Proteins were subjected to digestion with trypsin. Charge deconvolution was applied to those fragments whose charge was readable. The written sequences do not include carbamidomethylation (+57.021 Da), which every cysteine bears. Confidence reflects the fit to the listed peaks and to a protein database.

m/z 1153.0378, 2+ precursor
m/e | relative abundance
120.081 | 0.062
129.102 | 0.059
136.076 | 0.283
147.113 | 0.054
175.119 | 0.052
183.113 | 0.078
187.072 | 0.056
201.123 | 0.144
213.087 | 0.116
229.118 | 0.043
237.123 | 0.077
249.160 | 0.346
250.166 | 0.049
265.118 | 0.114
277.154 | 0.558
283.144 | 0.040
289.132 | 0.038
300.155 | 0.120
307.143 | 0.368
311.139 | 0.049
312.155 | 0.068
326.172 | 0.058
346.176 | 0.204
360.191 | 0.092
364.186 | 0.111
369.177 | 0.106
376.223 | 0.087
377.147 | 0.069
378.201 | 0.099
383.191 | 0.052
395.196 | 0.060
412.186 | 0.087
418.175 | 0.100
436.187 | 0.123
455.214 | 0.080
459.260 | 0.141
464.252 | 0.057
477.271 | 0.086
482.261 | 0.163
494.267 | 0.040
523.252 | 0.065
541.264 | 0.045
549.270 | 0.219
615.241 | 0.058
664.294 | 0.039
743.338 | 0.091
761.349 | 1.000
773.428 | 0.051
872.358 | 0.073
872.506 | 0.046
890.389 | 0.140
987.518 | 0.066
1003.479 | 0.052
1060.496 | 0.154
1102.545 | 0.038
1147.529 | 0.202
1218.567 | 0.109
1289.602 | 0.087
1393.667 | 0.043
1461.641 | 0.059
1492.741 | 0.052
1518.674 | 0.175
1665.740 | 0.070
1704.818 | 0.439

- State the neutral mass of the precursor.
  Take the m/z, subtract 1.00728, multiply what remains by 2, and you get 2304.061 Da.

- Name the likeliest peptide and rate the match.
  LYVTYFGGDAASGLEPDLECK - firm, 99%

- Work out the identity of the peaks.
  120.081 imm. F
129.102 y1-H2O
136.076 imm. Y
147.113 y1
183.113 internal-VT-H2O
187.072 internal-DA
201.123 internal-VT
213.087 internal-PD
229.118 internal-DL
237.123 internal-TY-CO
249.160 a2
265.118 internal-TY
277.154 b2
283.144 internal-YF-CO
289.132 y2-H2O
300.155 internal-GLE
307.143 y2
311.139 internal-YF
326.172 internal-PDL
346.176 internal-YVT-H2O
364.186 internal-YVT
376.223 b3
377.147 internal-FGGD
412.186 internal-TYF
418.175 y3-H2O
436.187 y3
455.214 internal-LEPD
459.260 b4-H2O
477.271 b4
549.270 y4
615.241 internal-PDLEC
664.294 y5
743.338 y6-H2O
761.349 y6
890.389 y7
1003.479 y8
1060.496 y9
1147.529 y10
1218.567 y11
1289.602 y12
1461.641 y14
1518.674 y15
1665.740 y16

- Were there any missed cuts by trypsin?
  No.

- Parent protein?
  Alanine--tRNA ligase (SFRICE_040115, A0A2H1WK48, Spodoptera frugiperda), residues 192 to 212 (shared; other genes: 2).

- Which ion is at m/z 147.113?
  Peak at m/z 147.113, assigned y1: the last residue (K), charge 1+.